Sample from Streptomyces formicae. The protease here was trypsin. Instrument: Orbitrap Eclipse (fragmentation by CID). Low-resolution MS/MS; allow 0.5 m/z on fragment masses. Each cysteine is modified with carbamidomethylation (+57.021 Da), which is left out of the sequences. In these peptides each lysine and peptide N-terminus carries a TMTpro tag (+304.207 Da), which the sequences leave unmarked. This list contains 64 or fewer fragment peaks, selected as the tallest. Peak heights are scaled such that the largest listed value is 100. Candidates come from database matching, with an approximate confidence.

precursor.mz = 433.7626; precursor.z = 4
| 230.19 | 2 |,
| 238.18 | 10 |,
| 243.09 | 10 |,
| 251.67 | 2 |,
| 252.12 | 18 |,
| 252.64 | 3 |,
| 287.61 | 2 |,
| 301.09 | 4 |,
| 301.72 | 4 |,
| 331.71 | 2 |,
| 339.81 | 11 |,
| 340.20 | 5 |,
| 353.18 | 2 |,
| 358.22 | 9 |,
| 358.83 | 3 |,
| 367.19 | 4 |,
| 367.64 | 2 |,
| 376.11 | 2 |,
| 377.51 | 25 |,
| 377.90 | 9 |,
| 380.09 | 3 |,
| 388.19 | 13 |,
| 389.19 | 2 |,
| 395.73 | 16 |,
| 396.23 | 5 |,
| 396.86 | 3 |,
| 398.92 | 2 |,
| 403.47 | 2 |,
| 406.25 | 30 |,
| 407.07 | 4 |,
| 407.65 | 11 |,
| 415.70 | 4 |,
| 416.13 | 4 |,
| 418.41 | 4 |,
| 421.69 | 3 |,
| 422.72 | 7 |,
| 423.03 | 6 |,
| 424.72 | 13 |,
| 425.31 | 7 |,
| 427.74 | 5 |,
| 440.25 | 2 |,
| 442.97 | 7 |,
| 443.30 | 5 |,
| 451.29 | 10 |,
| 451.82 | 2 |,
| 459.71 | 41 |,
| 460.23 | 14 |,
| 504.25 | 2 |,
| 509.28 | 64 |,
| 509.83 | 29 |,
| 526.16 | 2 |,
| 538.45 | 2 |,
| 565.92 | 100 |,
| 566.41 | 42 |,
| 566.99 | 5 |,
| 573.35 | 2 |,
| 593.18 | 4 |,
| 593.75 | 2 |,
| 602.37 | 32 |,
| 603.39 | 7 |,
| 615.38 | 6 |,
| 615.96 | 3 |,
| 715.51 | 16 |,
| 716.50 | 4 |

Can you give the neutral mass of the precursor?
Evaluating 4 × (m/z − 1.00728) gives 1731.021 Da.

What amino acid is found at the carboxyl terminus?
That is arginine (R).

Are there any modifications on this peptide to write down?
No reportable modification.

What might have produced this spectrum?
{"TPVLVQGHRPAPR": "confident, 99%"}

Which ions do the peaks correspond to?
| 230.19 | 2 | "n/a",
| 238.18 | 10 | "n/a",
| 243.09 | 10 | "n/a",
| 251.67 | 2 | "n/a",
| 252.12 | 18 | "n/a",
| 252.64 | 3 | "n/a",
| 287.61 | 2 | "n/a",
| 301.09 | 4 | "n/a",
| 301.72 | 4 | "n/a",
| 331.71 | 2 | "n/a",
| 339.81 | 11 | "n/a",
| 340.20 | 5 | "n/a",
| 353.18 | 2 | "n/a",
| 358.22 | 9 | "n/a",
| 358.83 | 3 | "n/a",
| 367.19 | 4 | "n/a",
| 367.64 | 2 | "n/a",
| 376.11 | 2 | "n/a",
| 377.51 | 25 | "n/a",
| 377.90 | 9 | "y10+++",
| 380.09 | 3 | "n/a",
| 388.19 | 13 | "n/a",
| 389.19 | 2 | "n/a",
| 395.73 | 16 | "y7++",
| 396.23 | 5 | "n/a",
| 396.86 | 3 | "n/a",
| 398.92 | 2 | "n/a",
| 403.47 | 2 | "n/a",
| 406.25 | 30 | "b1",
| 407.07 | 4 | "b1 isotope",
| 407.65 | 11 | "n/a",
| 415.70 | 4 | "n/a",
| 416.13 | 4 | "n/a",
| 418.41 | 4 | "n/a",
| 421.69 | 3 | "n/a",
| 422.72 | 7 | "n/a",
| 423.03 | 6 | "n/a",
| 424.72 | 13 | "n/a",
| 425.31 | 7 | "n/a",
| 427.74 | 5 | "n/a",
| 440.25 | 2 | "y4",
| 442.97 | 7 | "n/a",
| 443.30 | 5 | "n/a",
| 451.29 | 10 | "n/a",
| 451.82 | 2 | "n/a",
| 459.71 | 41 | "y8++",
| 460.23 | 14 | "n/a",
| 504.25 | 2 | "n/a",
| 509.28 | 64 | "y9++",
| 509.83 | 29 | "n/a",
| 526.16 | 2 | "n/a",
| 538.45 | 2 | "n/a",
| 565.92 | 100 | "y10++",
| 566.41 | 42 | "n/a",
| 566.99 | 5 | "n/a",
| 573.35 | 2 | "n/a",
| 593.18 | 4 | "n/a",
| 593.75 | 2 | "n/a",
| 602.37 | 32 | "b3",
| 603.39 | 7 | "b3 isotope",
| 615.38 | 6 | "n/a",
| 615.96 | 3 | "n/a",
| 715.51 | 16 | "b4",
| 716.50 | 4 | "b4 isotope"

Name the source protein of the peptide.
Purple acid phosphatase/fibronectin domain protein (KY5_7861, A0A291QME8), residues 281 to 293.

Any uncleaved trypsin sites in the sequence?
Missed sites: 0.

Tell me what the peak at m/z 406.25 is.
mz=406.25; ion=b1; description=the first residue (T), charge 1+

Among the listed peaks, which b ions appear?
b1, b3 and b4.